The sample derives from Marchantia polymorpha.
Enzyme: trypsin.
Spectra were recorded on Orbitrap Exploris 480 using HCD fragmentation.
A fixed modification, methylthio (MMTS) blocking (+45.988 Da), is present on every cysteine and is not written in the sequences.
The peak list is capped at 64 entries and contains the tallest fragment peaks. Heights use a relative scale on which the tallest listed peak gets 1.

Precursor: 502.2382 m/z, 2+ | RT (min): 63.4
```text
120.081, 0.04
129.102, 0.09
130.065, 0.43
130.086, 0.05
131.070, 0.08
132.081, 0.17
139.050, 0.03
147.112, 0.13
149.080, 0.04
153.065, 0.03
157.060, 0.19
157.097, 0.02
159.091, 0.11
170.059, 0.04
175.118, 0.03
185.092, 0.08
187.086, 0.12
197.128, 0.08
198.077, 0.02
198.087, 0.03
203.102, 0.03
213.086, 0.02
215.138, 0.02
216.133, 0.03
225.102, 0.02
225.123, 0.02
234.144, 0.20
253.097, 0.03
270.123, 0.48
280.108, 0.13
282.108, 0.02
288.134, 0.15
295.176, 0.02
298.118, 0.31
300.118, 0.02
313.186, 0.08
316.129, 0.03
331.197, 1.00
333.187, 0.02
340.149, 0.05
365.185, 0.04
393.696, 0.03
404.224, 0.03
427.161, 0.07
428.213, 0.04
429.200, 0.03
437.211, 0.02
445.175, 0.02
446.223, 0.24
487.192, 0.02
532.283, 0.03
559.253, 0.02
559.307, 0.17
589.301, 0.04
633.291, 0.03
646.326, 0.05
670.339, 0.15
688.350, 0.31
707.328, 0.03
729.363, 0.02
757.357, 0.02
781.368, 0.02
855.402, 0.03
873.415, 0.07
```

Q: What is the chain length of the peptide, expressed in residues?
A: Peptide length = 8 residues.

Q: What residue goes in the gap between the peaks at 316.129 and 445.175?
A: Gap: 129.046 | Match: glutamate (E) | Residue mass: 129.043

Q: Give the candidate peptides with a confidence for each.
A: EWEIDPSK
Est. probability: 0.99
Could also be: n/a

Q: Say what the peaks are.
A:
147.112,y1
234.144,y2
331.197,y3
446.223,y4
559.307,y5
688.350,y6
316.129,b2
445.175,b3
129.102,y1-H2O
130.086,y1-NH3
216.133,y2-H2O
313.186,y3-H2O
428.213,y4-H2O
429.200,y4-NH3
670.339,y6-H2O
298.118,b2-H2O
427.161,b3-H2O
288.134,a2
157.097,PS-CO internal
185.092,PS internal
213.086,DP internal
282.108,DPS-H2O internal
300.118,DPS internal
159.091,immonium W

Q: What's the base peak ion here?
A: The peak at m/z 331.197 comes from y3, that is, the last 3 residues (PSK), charge 1+.

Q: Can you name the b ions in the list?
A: b2 and b3.